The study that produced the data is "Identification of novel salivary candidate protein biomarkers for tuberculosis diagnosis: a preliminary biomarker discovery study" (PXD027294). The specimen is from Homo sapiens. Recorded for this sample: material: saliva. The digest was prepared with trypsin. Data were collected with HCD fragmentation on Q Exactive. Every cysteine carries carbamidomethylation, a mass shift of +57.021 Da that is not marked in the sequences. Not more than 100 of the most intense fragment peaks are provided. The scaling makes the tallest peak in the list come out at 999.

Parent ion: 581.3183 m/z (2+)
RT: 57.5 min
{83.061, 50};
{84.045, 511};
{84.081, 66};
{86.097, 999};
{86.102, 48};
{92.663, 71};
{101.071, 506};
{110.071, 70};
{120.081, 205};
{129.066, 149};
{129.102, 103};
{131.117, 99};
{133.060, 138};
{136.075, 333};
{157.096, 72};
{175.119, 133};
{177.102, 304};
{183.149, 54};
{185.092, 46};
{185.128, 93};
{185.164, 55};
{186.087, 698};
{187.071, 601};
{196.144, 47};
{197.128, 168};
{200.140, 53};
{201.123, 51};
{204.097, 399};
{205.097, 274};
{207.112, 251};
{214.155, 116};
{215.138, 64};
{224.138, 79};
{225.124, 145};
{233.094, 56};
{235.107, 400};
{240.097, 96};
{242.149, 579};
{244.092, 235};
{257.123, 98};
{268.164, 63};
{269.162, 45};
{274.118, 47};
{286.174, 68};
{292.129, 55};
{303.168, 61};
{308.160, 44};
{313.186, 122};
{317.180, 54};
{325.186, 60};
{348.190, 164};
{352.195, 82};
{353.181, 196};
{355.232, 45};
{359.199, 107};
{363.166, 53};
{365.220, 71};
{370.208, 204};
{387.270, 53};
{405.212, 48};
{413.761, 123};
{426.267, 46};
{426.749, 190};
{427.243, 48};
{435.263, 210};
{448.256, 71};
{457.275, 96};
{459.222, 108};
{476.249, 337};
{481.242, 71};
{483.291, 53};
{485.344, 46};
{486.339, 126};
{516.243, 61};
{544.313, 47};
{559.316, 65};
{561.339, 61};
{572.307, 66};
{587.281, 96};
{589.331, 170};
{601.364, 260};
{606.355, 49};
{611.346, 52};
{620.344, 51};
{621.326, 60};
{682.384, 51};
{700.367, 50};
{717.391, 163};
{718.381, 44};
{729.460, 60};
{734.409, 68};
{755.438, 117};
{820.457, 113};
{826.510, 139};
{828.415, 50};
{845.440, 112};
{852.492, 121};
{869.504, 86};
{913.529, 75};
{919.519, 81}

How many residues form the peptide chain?
Its length is 10 residues.

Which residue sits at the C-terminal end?
Residue: glycine (G).

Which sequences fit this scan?
YALQLQQIQG, probability 99%

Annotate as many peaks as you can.
Q-NH3 immonium 84.05
L/I immonium 86.10
Q immonium 101.07
Y immonium 136.08
y2-H2O 186.09
y2-NH3 187.07
y2 204.10
a2 207.11
b2 235.11
int. ALQ 313.19
y3 317.18
b3 348.19
int. LQL 355.23
int. QLQ 370.21
int. ALQL 426.27
a4 448.26
b4-NH3 459.22
b4 476.25
int. LQLQ 483.29
a5 561.34
p-H2O++ 572.31
b5 589.33
b6-NH3 700.37
b6 717.39
b7-NH3 828.42
b7 845.44

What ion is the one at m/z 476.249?
The m/z 476.249 peak is b4, meaning the first 4 residues (YALQ), charge 1+.

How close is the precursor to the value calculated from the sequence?
The computed m/z is 581.3168; the error is therefore +2.6 ppm.